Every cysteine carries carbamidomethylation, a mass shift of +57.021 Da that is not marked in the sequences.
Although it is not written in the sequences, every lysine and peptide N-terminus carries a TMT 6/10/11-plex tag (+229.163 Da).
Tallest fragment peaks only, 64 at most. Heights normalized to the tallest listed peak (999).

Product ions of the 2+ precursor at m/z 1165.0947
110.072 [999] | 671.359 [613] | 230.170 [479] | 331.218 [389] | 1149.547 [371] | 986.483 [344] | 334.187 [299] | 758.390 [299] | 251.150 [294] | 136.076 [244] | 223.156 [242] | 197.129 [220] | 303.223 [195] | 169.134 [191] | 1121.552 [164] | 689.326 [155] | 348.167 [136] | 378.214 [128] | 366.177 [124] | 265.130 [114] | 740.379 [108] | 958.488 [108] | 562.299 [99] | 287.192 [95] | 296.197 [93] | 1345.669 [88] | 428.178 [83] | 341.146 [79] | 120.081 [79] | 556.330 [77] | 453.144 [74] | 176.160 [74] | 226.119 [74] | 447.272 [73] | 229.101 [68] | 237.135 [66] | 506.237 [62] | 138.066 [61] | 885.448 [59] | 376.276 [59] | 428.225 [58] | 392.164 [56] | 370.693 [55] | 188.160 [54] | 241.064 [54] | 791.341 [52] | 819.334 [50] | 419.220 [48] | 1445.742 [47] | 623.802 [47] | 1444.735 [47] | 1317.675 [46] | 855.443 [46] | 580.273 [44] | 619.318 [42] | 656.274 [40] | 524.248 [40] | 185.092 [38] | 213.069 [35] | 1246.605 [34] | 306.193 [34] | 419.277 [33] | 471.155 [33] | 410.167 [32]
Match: TPQDSPMYPVVPVHLDGTF, 99%
Modified residues: only the fixed ones
Intensity explained: 83%
Bonds covered: 11 of 18
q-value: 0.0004
Ions assigned: 110.072 immonium H, 671.359 b_4, 230.170 cleaved tag, 331.218 b_1, 1149.547 b_8, 986.483 b_7, 334.187 int(PVH), 758.390 b_5, 251.150 int(HL), 136.076 immonium Y, 223.156 int(HL-CO), 197.129 int(PV), 303.223 a_1, 169.134 int(PV-CO), 1121.552 a_8, 689.326 y_6, 366.177 int(HLD), 740.379 b_5-H2O, 958.488 a_7, 562.299 int(PVHLD), 296.197 int(PVV), 1345.669 b_10, 428.178 int(PQDS), 341.146 int(PQD), 120.081 immonium F, 556.330 b_3, 226.119 int(PQ), 447.272 int(PVHL), 229.101 int(PM), 237.135 int(VH), 885.448 y_8, 392.164 int(PMY), 1445.742 b_11 isotope, 1444.735 b_11, 1317.675 a_10, 855.443 b_6, 619.318 int(PVHLDG), 656.274 int(PQDSPM), 185.092 int(SP), 1246.605 b_9

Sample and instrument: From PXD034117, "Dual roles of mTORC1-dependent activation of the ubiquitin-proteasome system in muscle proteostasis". Derived from Mus musculus. Conditions of this sample: material: skeletal muscle. For digestion, trypsin was used. Which instrument? Q Exactive HF.